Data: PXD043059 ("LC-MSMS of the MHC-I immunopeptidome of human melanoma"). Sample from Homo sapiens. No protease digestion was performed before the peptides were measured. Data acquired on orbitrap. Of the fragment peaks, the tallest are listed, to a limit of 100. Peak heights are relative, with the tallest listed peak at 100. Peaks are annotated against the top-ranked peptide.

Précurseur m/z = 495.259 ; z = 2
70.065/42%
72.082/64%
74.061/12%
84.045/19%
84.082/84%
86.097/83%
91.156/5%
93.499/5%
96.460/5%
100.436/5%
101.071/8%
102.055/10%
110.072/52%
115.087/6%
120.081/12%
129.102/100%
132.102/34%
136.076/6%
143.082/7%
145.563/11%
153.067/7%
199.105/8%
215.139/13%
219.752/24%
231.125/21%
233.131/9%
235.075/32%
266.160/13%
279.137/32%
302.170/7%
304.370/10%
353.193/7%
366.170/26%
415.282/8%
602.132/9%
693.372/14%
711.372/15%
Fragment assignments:
* 72.08 = immonium V
* 74.06 = immonium T
* 84.08 = immonium K-NH3
* 86.10 = immonium L/I
* 110.07 = immonium H
* 132.10 = y1
* 215.14 = y2-CH4SO
* 235.08 = int(SM(ox))
* 266.16 = b2
* 279.14 = y2
* 302.17 = y3-CH4SO
* 353.19 = b3
* 366.17 = y3
* 693.37 = b7-H2O
* 711.37 = b7
Top candidate: KHSATVSM(ox)L (confidence 99%)
Molecular formula: C41H72N12O14S
Theoretical neutral mass: 988.5012 Da
Share of listed intensity explained: 59%
Source protein: Neuron navigator 2 (NAV2, Q8IVL1)
Taxon: Homo sapiens
Measured neutral mass: 988.503 Da
Order not fixed by the main ion series: K1-H2, A4-V6